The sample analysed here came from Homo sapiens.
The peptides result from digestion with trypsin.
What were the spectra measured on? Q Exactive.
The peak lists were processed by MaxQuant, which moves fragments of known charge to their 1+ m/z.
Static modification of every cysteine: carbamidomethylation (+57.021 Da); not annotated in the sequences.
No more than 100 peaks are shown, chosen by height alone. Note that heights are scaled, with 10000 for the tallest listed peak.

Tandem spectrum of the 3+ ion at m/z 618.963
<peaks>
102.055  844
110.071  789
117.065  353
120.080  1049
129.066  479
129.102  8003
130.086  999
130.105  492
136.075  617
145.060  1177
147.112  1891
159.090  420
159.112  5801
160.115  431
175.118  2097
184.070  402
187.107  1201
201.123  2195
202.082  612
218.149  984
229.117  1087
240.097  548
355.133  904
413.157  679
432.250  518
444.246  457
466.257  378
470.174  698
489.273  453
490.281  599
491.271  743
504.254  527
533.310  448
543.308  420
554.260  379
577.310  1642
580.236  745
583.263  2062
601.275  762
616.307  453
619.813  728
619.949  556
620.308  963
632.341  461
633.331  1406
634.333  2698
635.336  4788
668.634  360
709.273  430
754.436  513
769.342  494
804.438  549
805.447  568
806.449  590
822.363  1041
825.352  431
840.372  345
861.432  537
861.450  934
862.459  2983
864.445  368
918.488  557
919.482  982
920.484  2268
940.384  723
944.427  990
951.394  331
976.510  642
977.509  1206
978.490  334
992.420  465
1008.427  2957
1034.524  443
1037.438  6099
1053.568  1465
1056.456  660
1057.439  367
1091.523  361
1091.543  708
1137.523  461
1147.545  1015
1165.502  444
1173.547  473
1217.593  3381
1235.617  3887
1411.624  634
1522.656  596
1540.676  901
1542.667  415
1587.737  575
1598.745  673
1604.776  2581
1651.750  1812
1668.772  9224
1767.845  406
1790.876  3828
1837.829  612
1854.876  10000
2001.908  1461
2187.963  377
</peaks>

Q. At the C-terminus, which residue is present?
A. Lysine, K.

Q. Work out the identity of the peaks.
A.
p 1854.88
y_14 1668.77
y_1-H2O 129.10
y_9 1037.44
a_2 159.11
y_14-CH4SO 1604.78
y_2-NH3 201.12
y_10 2+ 583.26
y_1 147.11
y_14-NH3 1651.75
b_2 187.11
imm(F) 120.08
y_1-NH3 130.09
y_2 218.15
y_13 1540.68
imm(E) 102.06
y_8 940.38
y_12 1411.62
y_13-H2O 1522.66
y_1-H2O 13C 130.11
b_4 444.25
a_2 13C 160.12
y_7 825.35
b_5 543.31
y_15 1767.85
y_4 466.26

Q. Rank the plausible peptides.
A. SVKEVM[Oxidation]KPDDDETFAK 0.99

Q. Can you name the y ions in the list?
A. y1, y2, y4, y7, y8, y9, y10, y12, y13, y14 and y15.

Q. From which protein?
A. Supervillin (SVIL, O95425), residues 1295 to 1310.

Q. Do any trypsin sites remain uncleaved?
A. 1 skipped, after K3.

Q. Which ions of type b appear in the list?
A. b2, b4 and b5.